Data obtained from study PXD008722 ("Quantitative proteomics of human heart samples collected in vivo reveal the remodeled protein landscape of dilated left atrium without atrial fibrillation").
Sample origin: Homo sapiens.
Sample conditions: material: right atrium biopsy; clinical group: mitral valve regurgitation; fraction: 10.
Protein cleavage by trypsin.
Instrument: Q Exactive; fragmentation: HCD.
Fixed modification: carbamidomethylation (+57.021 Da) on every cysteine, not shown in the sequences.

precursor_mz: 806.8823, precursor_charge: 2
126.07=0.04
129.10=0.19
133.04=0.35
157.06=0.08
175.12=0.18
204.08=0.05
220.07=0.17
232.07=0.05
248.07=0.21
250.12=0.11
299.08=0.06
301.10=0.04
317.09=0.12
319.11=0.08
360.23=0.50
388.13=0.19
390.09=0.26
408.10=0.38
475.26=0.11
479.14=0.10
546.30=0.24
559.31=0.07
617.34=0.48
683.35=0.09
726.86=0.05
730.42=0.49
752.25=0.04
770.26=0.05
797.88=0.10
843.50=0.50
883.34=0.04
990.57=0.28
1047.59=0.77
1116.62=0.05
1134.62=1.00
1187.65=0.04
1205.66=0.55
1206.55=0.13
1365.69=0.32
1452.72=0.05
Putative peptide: CSCASGFLLAADGKR
Chance of being right: 99%
Other possibilities: none found
Molecular formula: C66H109N21O22S2
Error: +0.2 ppm
Organism: Homo sapiens
Measured neutral mass: 1611.750 Da
Order not fixed by the main ion series: G13-K14
Ion assignments:
a1 133.04
y1 175.12
int(CA-CO) 204.08
a2 220.07
int(CA) 232.07
b2 248.07
int(SCA-H2O) 301.10
int(SCA) 319.11
y3 360.23
b3-H2O 390.09
b3 408.10
y4 475.26
b4 479.14
y5 546.30
y11-NH3^2 559.31
y6 617.34
y13^2 683.35
y14^2 726.86
y7 730.42
b7-H2O 752.25
b7 770.26
p-H2O^2 797.88
y8 843.50
b8 883.34
y9 990.57
y10 1047.59
y11-H2O 1116.62
y11 1134.62
y12-H2O 1187.65
y12 1205.66
y13 1365.69
y14 1452.72